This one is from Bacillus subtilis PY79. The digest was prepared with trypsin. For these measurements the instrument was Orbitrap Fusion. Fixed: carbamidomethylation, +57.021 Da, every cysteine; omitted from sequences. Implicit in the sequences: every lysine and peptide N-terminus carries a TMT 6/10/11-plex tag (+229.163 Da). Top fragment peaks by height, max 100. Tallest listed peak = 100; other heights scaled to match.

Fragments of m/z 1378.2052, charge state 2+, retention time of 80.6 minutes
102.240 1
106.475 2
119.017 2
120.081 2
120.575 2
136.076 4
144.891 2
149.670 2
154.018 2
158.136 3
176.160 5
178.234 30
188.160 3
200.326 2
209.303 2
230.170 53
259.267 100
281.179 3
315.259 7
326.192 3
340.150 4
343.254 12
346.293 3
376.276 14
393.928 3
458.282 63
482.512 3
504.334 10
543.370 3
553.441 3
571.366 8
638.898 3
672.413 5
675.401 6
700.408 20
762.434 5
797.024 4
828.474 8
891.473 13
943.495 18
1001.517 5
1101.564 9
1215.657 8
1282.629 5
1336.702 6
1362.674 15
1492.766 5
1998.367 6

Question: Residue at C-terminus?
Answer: K, that is, lysine.

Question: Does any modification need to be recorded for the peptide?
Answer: None.

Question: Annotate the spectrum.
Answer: 376.276 [y1] | 504.334 [y2] | 675.401 [y4] | 762.434 [y5] | 891.473 [y6] | 343.254 [b1] | 458.282 [b2] | 571.366 [b3] | 700.408 [b4] | 828.474 [b5] | 943.495 [b6] | 1101.564 [b8] | 315.259 [a1] | 543.370 [a3] | 672.413 [a4] | 120.081 [imm. F] | 230.170 [intact tag]

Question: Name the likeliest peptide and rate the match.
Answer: IDIEQDGTIFISSTDESGNQK
Confidence: 0.99

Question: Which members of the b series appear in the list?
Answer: b1, b2, b3, b4, b5, b6 and b8.